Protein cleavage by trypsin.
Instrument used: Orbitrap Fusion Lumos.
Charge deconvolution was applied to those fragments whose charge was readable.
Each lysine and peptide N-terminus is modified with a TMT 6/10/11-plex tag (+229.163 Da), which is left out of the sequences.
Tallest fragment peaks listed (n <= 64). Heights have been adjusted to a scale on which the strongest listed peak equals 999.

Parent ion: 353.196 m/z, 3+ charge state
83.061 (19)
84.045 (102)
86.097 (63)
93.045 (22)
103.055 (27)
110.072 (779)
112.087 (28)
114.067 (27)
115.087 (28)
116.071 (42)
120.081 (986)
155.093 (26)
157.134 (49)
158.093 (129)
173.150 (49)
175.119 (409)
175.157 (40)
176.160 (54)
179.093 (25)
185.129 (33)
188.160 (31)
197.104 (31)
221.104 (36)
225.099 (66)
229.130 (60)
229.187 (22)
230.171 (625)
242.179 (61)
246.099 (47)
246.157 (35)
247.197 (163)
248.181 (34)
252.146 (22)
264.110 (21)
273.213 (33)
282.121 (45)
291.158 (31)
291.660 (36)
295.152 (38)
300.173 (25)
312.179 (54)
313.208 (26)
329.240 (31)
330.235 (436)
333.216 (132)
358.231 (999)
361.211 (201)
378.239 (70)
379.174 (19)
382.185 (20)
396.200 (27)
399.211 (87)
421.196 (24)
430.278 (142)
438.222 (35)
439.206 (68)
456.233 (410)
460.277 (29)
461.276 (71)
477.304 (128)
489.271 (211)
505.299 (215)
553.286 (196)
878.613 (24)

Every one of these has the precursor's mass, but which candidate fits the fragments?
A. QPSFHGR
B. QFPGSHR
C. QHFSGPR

B = QFPGSHR. b and y ions that find a matching peak: 2 for A, 7 for B and 2 for C.

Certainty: 0.99
Annotated peaks:
358.231  b1
120.081  immonium F
110.072  immonium H
230.171  intact tag
330.235  a1
456.233  y4
175.119  y1
505.299  b2
553.286  y5
158.093  y1-NH3
477.304  a2
84.045  immonium Q-NH3
399.211  y3
439.206  y4-NH3
225.099  SH internal
312.179  y2
282.121  GSH internal
295.152  y2-NH3
438.222  y4-H2O
197.104  SH-CO internal
112.087  immonium R-NH3
264.110  GSH-H2O internal
382.185  y3-NH3
379.174  PGSH internal